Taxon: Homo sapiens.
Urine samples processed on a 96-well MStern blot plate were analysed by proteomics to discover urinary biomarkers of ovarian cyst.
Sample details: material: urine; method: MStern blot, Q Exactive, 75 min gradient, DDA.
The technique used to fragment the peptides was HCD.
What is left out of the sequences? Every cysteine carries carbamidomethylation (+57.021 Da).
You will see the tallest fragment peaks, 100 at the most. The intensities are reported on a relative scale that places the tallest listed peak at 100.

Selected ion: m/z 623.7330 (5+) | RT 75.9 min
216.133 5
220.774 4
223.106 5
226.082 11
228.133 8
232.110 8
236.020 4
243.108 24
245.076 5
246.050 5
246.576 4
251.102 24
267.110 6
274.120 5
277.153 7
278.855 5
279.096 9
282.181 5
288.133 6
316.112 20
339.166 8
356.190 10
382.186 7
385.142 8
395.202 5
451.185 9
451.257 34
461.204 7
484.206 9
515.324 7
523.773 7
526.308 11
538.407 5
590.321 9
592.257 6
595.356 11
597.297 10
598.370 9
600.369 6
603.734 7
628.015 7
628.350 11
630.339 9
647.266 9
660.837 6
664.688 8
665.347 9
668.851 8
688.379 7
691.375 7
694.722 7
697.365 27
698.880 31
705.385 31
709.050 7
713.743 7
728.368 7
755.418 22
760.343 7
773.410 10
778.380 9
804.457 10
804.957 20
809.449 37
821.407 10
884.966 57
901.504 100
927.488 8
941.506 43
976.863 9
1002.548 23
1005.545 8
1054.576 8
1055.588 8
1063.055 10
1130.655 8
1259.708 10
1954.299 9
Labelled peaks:
y8	901.504
y15(2+)	884.966
y16(2+)	941.506
y8(2+)	451.257
y12(2+)	698.880
y6	705.385
int. DY-28	251.102
int. NQ	243.108
y9	1002.548
y13(2+)	755.418
y14(2+)	804.957
b3	316.112
y16(3+)+i	628.350
y11	1259.708
int. LNQ	356.190
y7	804.457
y11(2+)	630.339
y15(3+)	590.321
int. DY	279.096
y17(2+)	1005.545
int. LN	228.133
y10	1130.655
b7-18	760.343
y16(3+)	628.015
int. YL	277.153
b5	592.257
int. HE	267.110
int. HEK	395.202
int. ED	245.076
int. LC	274.120
Proposed sequence: AEDYLSVVLNQLCVLHEKTPVSDRVTK with an M+1 precursor
How sure: strong
Mods: only the fixed ones | Elemental formula: C136H225N37O44S | Explained intensity: 58% | Protein: Albumin (ALB, P02768) | Protein positions: 473-499 | Observed mass: 3113.629 Da (M+1 peak) | Order not shown by the fragments: A1-D3, Y4-L5, S6-N10, S22-K27